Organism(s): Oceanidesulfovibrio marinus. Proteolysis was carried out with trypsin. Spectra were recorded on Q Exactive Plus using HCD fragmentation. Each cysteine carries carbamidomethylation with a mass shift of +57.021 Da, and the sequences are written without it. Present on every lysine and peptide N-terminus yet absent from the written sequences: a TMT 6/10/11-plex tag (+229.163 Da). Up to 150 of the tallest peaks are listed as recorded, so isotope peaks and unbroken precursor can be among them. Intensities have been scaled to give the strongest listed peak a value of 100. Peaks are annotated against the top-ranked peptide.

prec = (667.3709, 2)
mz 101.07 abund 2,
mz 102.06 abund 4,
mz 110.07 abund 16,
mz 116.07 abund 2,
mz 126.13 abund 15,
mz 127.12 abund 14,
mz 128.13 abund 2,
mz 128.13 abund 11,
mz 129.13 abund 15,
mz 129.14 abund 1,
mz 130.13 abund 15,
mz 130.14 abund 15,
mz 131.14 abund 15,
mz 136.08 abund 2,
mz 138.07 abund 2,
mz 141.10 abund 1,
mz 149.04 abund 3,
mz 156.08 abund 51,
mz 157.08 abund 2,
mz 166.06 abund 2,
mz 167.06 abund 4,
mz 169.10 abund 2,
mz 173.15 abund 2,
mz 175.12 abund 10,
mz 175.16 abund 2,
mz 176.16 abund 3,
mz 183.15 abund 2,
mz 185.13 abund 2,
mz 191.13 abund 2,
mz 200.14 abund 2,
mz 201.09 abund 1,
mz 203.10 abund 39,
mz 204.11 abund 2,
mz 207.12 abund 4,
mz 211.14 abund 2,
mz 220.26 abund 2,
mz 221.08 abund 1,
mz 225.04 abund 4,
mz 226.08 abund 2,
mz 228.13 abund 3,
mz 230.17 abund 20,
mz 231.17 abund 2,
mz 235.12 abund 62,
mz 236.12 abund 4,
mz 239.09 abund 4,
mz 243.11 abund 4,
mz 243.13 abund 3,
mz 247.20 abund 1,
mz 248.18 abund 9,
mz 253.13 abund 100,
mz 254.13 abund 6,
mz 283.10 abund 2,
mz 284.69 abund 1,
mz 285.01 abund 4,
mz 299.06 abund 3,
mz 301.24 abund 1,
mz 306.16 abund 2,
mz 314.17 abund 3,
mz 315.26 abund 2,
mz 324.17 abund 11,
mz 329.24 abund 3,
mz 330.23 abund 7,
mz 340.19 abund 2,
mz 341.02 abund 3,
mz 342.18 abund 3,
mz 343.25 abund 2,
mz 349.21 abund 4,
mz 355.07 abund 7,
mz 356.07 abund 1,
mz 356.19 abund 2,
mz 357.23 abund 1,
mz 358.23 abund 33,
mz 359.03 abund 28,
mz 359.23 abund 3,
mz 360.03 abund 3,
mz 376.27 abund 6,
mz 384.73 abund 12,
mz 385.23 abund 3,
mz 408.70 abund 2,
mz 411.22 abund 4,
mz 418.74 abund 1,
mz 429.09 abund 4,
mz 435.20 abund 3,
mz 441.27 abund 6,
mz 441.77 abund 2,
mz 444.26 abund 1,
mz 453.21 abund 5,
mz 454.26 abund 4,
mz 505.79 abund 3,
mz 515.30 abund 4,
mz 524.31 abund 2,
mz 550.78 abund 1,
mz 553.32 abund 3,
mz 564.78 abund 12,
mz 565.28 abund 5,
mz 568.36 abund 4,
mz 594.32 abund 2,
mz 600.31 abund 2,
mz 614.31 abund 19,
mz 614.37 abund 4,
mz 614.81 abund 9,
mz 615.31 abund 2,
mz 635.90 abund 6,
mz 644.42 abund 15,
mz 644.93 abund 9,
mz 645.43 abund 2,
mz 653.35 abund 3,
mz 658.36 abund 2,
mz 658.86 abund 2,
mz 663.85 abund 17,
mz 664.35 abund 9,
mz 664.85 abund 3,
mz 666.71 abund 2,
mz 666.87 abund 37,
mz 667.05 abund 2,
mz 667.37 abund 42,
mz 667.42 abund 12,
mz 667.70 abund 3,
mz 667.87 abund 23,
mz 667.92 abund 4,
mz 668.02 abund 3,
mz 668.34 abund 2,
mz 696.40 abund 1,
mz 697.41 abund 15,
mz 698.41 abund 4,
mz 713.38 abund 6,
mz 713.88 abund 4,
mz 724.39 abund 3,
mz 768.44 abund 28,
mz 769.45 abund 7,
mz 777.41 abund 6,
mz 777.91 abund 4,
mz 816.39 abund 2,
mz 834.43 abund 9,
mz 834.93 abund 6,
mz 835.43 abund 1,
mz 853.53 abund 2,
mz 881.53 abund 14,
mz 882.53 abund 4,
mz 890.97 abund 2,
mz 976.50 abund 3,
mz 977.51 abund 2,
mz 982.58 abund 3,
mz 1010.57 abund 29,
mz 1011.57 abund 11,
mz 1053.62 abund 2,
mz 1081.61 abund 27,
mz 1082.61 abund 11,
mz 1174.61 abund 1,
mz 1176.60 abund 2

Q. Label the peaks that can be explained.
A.
* 156.08 = y1
* 253.13 = y2
* 324.17 = y3
* 453.21 = y4
* 976.50 = y9
* 358.23 = b1
* 568.36 = b3
* 697.41 = b4
* 768.44 = b5
* 881.53 = b6
* 1010.57 = b7
* 1081.61 = b8
* 138.07 = y1-18
* 235.12 = y2-18
* 306.16 = y3-18
* 435.20 = y4-18
* 330.23 = a1
* 853.53 = a6
* 982.58 = a7
* 1053.62 = a8
* 658.36 = precursor-18^2
* 667.37 = precursor^2
* 141.10 = int(AP-28)
* 169.10 = int(AP)
* 183.15 = int(PL-28)
* 185.13 = int(AI)
* 201.09 = int(EA)
* 211.14 = int(PL)
* 243.13 = int(LE)
* 314.17 = int(LEA)
* 340.19 = int(PLE)
* 411.22 = int(PLEA)
* 524.31 = int(PLEAI)
* 653.35 = int(PLEAIE)
* 101.07 = imm Q
* 102.06 = imm E
* 110.07 = imm H
* 230.17 = cleaved tag
* 126.13 = tag reporter
* 127.12 = tag reporter
* 128.13 = tag reporter
* 128.13 = tag reporter
* 129.13 = tag reporter
* 129.14 = tag reporter
* 130.13 = tag reporter
* 130.14 = tag reporter
* 131.14 = tag reporter
* 157.08 = y1 isotope
* 231.17 = cleaved tag isotope
* 236.12 = y2-18 isotope
* 254.13 = y2 isotope
* 359.23 = b1 isotope
* 658.86 = precursor-18^2 isotope
* 667.87 = precursor^2 isotope
* 698.41 = b4 isotope
* 769.45 = b5 isotope
* 882.53 = b6 isotope
* 977.51 = y9 isotope
* 1011.57 = b7 isotope
* 1082.61 = b8 isotope

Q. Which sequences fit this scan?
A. QPLEAIEAPH - confident

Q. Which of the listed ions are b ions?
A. b1, b3, b4, b5, b6, b7 and b8.

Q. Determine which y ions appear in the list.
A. y1, y2, y3, y4 and y9.

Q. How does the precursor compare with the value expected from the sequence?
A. The calculated m/z equals 667.3693; accordingly, the error equals +2.4 ppm.